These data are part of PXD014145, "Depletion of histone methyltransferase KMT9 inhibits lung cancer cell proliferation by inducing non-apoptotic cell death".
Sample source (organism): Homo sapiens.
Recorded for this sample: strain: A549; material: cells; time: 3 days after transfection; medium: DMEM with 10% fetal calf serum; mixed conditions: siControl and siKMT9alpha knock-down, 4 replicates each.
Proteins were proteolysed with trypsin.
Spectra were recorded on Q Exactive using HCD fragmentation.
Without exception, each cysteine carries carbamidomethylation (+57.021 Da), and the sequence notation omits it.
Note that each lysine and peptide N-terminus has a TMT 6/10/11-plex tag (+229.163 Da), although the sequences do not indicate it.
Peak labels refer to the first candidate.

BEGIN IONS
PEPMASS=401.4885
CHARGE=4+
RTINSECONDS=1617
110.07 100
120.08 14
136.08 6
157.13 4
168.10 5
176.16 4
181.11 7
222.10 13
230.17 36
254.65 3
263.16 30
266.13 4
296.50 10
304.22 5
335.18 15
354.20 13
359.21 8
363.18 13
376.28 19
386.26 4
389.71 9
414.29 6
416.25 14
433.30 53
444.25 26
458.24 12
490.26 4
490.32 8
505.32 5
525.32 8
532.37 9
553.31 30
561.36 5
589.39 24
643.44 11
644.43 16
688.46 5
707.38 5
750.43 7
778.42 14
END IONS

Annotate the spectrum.
ion	m/z
y1 +K	376.28
y2 +G	433.30
y3 +V	532.37
y4 +G	589.39
y5 +V	688.46
b1 +W	416.25
b2 +H	553.31
b4 +PG	707.38
b4(2+)	354.20
b5 +A	778.42
b5(2+)	389.71
b6(2+) +H	458.24
a2	525.32
a5	750.43
internal GAH	266.13
internal HPGA	363.18
imm(H)	110.07
tag ion	230.17

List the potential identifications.
WHPGAHVGVGK
Probability: 0.99

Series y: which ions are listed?
y1, y2, y3, y4 and y5.